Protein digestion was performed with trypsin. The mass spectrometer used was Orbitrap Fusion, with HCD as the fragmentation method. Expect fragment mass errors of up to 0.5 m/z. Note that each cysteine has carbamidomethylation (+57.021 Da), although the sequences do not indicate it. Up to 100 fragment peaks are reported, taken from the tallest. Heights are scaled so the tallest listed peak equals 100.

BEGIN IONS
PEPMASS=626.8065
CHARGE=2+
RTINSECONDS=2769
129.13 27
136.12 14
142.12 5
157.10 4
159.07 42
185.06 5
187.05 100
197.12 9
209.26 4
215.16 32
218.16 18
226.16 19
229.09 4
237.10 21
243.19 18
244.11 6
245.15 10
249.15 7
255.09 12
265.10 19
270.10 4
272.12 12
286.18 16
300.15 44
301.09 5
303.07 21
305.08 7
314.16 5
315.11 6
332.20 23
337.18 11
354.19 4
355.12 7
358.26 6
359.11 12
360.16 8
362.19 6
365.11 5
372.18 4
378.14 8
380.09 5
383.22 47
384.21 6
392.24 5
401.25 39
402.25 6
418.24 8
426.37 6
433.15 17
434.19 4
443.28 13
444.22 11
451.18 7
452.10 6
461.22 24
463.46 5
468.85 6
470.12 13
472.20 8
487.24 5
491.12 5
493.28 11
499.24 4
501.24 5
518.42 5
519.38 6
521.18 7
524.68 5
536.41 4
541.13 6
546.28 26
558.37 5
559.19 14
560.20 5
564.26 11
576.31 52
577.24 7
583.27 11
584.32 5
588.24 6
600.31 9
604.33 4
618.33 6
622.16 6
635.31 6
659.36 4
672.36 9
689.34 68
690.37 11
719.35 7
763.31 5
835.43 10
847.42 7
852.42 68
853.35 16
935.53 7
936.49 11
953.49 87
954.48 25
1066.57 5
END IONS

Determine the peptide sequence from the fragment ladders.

The 2+ precursor ion, m/z 626.8065, has neutral mass 1251.598 Da.

y series from the C-terminal end, starting value H2O + H+ (19.018):
y2 218.16: +199.14 = a mass that would fit A + K/Q
y3 332.20: +114.04 = N
y4 461.22: +129.02 = E
y5 576.31: +115.09 = D
y6 689.34: +113.03 = L/I
y7 852.42: +163.08 = Y
y8 953.49: +101.07 = T
y9 1066.57: +113.08 = L/I
What remains between the final y ion and the whole peptide (MH+)? 186.04 = a mass that would fit W, or A + D, or E + G, or S + V

b ladder, read from the N-terminal end, beginning with a proton (1.007):
b? 187.05: +186.04 = a mass that would fit W, or A + D, or E + G, or S + V
b? 300.15: +113.10 = L/I
b? 401.25: +101.10 = T
b? 564.26: +163.01 = Y

Partial sequence: [186.04 Da]LTYLDEN[199.14 Da]. Any L could be I.

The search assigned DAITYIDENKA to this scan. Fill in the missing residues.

DA accounts for the 186.04 gap (calc. 186.064).
KA accounts for the 199.14 gap (calc. 199.132).
Its calculated mass is 1251.598 Da, and the precursor gives 1251.598.

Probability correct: 99%
Labelled peaks:
  136.12 imm(Y)
  159.07 a2+
  187.05 b2+
  218.16 y2+
  272.12 a3+
  300.15 b3+
  314.16 y3-H2O+
  332.20 y3+
  383.22 b4-H2O+
  401.25 b4+
  402.25 b4+ isotope
  443.28 y4-H2O+
  461.22 y4+
  546.28 b5-H2O+
  564.26 b5+
  576.31 y5+
  577.24 y5+ isotope
  659.36 b6-H2O+
  672.36 y6-NH3+
  689.34 y6+
  690.37 y6+ isotope
  835.43 y7-NH3+
  852.42 y7+
  853.35 y7+ isotope
  935.53 y8-H2O+
  953.49 y8+
  954.48 y8+ isotope
  1066.57 y9+